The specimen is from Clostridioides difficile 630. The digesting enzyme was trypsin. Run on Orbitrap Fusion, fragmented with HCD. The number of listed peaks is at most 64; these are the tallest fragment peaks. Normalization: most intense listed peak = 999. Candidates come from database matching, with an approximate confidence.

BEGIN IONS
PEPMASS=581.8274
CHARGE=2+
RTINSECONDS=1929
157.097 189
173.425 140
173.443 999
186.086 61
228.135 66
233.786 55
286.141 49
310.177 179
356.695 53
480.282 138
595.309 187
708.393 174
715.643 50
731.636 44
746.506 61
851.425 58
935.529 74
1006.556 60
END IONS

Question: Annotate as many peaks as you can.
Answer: 310.177 is y2, 480.282 is y4, 595.309 is y5, 708.393 is y6, 935.529 is y8, 1006.556 is y9, 157.097 is b2, 228.135 is b3, 186.086 is int AN, 286.141 is int IDG

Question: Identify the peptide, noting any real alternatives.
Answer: GVANLIDGIYK (secure)

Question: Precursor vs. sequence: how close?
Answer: The error is +0.8 ppm relative to the theoretical m/z of 581.8270.

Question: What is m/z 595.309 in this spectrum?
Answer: The ion y5 accounts for m/z 595.309: the last 5 residues (DGIYK), charge 1+.